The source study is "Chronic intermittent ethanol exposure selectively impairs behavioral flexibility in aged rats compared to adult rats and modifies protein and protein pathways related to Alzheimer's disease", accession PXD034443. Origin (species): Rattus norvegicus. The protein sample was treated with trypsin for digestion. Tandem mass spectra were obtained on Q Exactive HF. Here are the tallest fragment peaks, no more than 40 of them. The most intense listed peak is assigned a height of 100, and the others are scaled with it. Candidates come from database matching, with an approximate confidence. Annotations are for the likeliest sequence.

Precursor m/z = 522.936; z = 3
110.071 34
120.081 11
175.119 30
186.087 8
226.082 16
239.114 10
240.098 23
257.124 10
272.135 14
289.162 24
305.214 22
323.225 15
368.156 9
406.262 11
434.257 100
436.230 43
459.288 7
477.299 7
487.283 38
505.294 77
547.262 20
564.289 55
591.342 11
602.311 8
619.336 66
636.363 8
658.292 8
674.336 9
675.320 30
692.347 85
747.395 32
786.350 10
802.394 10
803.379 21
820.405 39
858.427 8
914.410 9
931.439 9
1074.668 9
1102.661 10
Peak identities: imm. F = 120.081 | y1 = 175.119 | internal-AN = 186.087 | internal-QQ = 257.124 | y2-NH3 = 272.135 | y2 = 289.162 | whole tag = 305.214 | a1 = 406.262 | b1 = 434.257 | y3 = 436.230 | a2 = 477.299 | b2-H2O = 487.283 | b2 = 505.294 | y4-NH3 = 547.262 | y4 = 564.289 | a3 = 591.342 | b3-NH3 = 602.311 | b3 = 619.336 | y5-NH3 = 675.320 | y5 = 692.347 | b4 = 747.395 | y6-NH3 = 803.379 | y6 = 820.405 | b5-NH3 = 858.427 | y7-NH3 = 931.439
Putative peptide: [+304.2071]-EANQQQQFNR
Est. probability: 0.99
Also possible: n/a
Mods: a TMTpro tag on the N-terminus | Elemental formula: C59[13C]7H104N20[15N]2O22 | Share of listed intensity explained: 81% | Cleavages seen: 9 of 9 | Measured neutral mass: 1565.786 Da | Stretches of unproven order: none